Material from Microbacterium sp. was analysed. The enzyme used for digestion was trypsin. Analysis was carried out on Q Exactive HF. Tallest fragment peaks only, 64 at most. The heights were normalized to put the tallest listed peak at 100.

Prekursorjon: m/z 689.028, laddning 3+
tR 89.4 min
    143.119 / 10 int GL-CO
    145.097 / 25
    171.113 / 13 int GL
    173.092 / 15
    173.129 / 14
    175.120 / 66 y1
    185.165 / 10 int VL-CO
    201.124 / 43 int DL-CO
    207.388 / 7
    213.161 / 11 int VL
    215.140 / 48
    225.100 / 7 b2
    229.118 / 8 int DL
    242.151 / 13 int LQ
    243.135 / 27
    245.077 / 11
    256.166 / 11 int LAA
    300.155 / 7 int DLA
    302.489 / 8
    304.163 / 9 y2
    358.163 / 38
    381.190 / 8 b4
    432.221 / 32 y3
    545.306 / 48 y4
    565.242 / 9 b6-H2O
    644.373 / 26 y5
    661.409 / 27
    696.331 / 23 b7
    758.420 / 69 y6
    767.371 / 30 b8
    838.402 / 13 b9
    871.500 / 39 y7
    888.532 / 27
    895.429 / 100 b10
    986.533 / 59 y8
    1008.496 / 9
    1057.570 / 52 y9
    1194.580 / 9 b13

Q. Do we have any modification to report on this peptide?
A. Nope.

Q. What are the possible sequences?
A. SHGVSDLAAGLADLNVLQER
Reliability: near certain
Lower-ranked matches: n/a